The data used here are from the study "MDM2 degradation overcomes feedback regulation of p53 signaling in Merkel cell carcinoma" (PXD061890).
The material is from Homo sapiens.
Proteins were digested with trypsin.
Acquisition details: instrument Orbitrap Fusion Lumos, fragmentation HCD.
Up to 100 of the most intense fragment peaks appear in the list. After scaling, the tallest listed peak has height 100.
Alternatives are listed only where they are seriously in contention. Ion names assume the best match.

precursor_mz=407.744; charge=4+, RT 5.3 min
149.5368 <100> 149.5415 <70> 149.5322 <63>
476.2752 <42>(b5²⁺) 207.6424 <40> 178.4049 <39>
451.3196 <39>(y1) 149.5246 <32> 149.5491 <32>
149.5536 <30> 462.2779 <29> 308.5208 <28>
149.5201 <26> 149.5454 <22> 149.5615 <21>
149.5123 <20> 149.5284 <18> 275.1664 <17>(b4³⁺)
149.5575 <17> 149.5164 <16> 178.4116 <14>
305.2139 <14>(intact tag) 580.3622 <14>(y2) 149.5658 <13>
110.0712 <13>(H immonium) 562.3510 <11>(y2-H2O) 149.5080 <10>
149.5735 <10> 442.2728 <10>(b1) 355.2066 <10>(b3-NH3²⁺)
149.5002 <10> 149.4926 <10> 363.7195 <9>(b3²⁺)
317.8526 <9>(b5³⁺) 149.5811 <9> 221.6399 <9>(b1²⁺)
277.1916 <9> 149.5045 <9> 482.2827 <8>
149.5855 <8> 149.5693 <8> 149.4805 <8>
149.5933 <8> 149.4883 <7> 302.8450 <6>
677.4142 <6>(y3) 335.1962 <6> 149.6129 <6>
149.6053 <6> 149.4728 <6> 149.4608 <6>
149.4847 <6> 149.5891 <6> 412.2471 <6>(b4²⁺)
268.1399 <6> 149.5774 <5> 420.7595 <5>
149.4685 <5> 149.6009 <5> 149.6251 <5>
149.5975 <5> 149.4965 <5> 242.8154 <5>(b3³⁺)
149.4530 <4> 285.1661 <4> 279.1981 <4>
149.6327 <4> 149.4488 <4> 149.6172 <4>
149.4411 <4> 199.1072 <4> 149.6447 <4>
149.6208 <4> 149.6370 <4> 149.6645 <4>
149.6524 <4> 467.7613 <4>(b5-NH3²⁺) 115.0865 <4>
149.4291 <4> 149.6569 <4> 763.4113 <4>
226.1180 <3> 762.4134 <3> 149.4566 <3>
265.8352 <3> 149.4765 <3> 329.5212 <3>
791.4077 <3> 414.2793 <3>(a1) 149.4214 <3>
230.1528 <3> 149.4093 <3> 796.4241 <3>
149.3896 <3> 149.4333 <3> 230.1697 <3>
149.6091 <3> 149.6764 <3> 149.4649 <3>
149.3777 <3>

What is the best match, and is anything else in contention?
[TMTpro]-HQRPQPEK[TMTpro] (high, 99%)

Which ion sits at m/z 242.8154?
The ion b3³⁺ accounts for m/z 242.8154: the first 3 residues (HQR), charge 3+.

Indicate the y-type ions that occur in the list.
y1, y2 and y3.

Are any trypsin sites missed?
No.